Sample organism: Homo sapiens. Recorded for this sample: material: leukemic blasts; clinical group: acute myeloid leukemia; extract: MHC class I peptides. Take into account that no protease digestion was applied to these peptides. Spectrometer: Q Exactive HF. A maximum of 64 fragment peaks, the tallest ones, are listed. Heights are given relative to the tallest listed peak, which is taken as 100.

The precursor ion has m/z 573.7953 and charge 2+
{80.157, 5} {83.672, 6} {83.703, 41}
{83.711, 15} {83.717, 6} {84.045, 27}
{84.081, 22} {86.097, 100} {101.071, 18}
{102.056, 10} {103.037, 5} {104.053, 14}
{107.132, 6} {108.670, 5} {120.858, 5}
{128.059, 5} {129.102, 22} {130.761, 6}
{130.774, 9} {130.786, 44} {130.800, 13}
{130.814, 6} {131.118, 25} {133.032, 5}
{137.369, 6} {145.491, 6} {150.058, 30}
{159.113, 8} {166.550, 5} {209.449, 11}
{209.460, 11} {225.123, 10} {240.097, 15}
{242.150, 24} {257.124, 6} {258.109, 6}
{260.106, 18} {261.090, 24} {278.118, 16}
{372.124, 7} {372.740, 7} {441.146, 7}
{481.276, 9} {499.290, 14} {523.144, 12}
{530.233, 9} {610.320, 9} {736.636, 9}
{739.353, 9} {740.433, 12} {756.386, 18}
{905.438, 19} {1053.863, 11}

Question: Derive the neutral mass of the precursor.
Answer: With 1.00728 as the proton mass, (m/z − 1.00728) × 2 = 1145.576 Da.

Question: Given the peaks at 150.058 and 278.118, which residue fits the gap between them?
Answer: gap=128.060; residue=glutamine (Q); residue mass=128.059

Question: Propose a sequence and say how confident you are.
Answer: LQKELQEQM
ID confidence: confident, 99%
Competing matches: none found

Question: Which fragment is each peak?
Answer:
m/z 150.058: y_1
m/z 278.118: y_2
m/z 905.438: y_7
m/z 242.150: b_2
m/z 499.290: b_4
m/z 740.433: b_6
m/z 260.106: y_2-H2O
m/z 261.090: y_2-NH3
m/z 225.123: b_2-NH3
m/z 481.276: b_4-H2O
m/z 84.045: imm. E-H2O
m/z 84.081: imm. K-NH3
m/z 86.097: imm. L/I
m/z 101.071: imm. Q
m/z 102.056: imm. E
m/z 104.053: imm. M

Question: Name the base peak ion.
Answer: The peak at m/z 86.097 is the ion imm. L/I, which here means the immonium ion of leucine or isoleucine.

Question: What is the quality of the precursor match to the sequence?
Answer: Taking 573.7948 as the calculated m/z, the error equals +0.9 ppm.

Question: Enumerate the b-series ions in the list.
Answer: b2, b4 and b6.